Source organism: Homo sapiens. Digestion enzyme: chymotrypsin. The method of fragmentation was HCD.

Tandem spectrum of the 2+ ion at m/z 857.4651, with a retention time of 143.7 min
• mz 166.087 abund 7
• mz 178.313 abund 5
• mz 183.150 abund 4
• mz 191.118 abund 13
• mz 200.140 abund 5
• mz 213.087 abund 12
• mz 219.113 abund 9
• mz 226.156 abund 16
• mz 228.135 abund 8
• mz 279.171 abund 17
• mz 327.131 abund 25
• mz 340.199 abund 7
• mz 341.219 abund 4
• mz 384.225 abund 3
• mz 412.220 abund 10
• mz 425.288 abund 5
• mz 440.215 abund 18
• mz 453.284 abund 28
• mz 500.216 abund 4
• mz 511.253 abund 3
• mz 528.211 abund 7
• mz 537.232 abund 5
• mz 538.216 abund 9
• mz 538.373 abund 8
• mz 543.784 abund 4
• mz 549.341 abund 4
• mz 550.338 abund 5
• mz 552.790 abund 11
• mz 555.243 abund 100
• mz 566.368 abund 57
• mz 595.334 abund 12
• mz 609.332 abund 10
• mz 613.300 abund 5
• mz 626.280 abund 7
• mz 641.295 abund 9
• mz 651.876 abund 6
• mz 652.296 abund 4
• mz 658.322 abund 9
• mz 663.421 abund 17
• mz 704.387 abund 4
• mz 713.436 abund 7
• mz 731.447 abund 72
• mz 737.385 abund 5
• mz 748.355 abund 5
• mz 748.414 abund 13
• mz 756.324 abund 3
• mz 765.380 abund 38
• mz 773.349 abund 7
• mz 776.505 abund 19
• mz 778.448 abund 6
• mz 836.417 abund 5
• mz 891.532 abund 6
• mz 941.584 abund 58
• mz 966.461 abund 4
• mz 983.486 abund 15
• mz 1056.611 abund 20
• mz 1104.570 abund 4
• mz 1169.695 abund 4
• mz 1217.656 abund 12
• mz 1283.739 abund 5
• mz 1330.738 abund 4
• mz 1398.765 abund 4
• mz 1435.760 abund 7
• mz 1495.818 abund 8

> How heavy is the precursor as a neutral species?
1712.916 Da, the result of (m/z minus 1.00728) times 2.

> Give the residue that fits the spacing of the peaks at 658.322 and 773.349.
The match is aspartate (D): gap 115.027, residue mass 115.027.

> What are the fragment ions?
166.087 -> y1 +F | 279.171 -> y2 +L | 731.447 -> y6 | 941.584 -> y8 +PI | 1056.611 -> y9 +D | 1169.695 -> y10 +L | 1283.739 -> y11 +N | 1398.765 -> y12 +D | 1495.818 -> y13 +P | 748.414 -> y13^2 | 219.113 -> b2 +FA | 658.322 -> b6 | 773.349 -> b7 +D | 983.486 -> b9 +PI | 1435.760 -> b13 | 528.211 -> b5-NH3 | 641.295 -> b6-NH3 | 756.324 -> b7-NH3 | 966.461 -> b9-NH3 | 191.118 -> a2 | 327.131 -> PDN internal | 340.199 -> PKN internal | 341.219 -> NIL internal | 440.215 -> PDNL internal | 453.284 -> IPKN internal | 550.338 -> PIPKN internal | 555.243 -> PDNLD internal | 566.368 -> PKNIL internal | 652.296 -> PDNLDP internal | 663.421 -> PIPKNI internal

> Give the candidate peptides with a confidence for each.
#1 FAPDNLDPIPKNILF | very strong, 99%

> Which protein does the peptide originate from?
Inter-alpha-trypsin inhibitor heavy chain H2 (ITIH2, P19823), residues 299 to 313.